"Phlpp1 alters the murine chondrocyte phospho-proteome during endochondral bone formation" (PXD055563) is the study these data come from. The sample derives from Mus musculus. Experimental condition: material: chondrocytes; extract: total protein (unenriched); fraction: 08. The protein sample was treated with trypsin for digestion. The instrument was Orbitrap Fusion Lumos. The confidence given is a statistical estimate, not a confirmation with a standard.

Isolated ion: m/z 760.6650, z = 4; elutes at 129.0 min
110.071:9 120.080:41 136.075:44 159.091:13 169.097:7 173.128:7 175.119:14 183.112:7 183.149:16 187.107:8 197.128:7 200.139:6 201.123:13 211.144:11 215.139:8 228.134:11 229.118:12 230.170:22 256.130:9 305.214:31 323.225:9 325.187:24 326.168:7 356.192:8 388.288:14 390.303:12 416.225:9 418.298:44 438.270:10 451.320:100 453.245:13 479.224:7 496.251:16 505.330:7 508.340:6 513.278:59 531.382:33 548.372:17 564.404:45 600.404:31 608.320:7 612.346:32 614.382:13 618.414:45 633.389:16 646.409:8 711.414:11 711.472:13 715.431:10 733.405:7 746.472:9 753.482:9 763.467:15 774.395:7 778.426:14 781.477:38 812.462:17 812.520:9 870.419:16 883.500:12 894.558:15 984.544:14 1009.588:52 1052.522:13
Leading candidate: (tmtpro)-LLSYLDVEGNSINMVQM(ox)TFLK(tmtpro)
Reliability: 0.70
Not ruled out: (tmtpro)-LLSYLDVEGNSINM(ox)VQMTFLK(tmtpro) - 0.25
The peaks do not settle the modification site.
Protein's organism: Mus musculus
Matched peaks, taking the likeliest candidate: imm. F at 120.080, imm. Y at 136.075, internal-LS-CO at 173.128, internal-LS-H2O at 183.112, internal-IN-CO at 200.139, internal-LS at 201.123, internal-IN at 228.134, internal-LD at 229.118, cleaved tag at 305.214, a1 at 390.303, b1 at 418.298, y1 at 451.320, b2 at 531.382, y2 at 564.404, b3-H2O at 600.404, b3 at 618.414, y3 at 711.472, a4 at 753.482, b4-H2O at 763.467, b4 at 781.477, y4 at 812.520, b5 at 894.558, b6 at 1009.588